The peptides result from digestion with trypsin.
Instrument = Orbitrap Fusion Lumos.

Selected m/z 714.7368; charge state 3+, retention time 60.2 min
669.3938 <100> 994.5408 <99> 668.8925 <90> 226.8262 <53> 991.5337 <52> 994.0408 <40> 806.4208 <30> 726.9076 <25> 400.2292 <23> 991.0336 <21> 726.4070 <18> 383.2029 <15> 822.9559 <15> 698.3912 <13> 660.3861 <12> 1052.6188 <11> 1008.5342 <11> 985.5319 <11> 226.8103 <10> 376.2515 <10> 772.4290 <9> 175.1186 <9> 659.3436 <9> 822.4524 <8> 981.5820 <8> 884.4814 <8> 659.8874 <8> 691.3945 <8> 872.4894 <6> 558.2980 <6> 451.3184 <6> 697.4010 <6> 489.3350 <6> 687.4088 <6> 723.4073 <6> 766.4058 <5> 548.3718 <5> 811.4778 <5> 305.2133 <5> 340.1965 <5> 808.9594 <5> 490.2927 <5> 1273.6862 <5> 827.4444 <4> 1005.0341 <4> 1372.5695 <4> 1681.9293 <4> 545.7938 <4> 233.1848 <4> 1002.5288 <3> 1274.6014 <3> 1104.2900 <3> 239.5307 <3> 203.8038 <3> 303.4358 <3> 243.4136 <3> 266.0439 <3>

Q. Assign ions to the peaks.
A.
175.1186,y1 +R
400.2292,y4 +PAG
698.3912,y7 +AQV
811.4778,y8 +L
981.5820,y10 +GI
1052.6188,y11 +A
668.8925,y13++ +QR
726.4070,y14++ +D
376.2515,b1 +[+304.2071]-A
489.3350,b2 +L
691.3945,b4 +SD
806.4208,b5 +D
545.7938,b7++ +QR
822.4524,b13++
383.2029,y4-NH3
660.3861,y13-NH3++
548.3718,a3
305.2133,intact tag
669.3938,y13++ isotope
726.9076,y14++ isotope
822.9559,b13++ isotope

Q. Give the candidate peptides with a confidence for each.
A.
1. [+304.2071]-ALSDDQRAGILAQVPAGR (confidence 0.99)

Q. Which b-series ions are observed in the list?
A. b1, b2, b4, b5, b7 and b13.

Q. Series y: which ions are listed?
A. y1, y4, y7, y8, y10, y11, y13 and y14.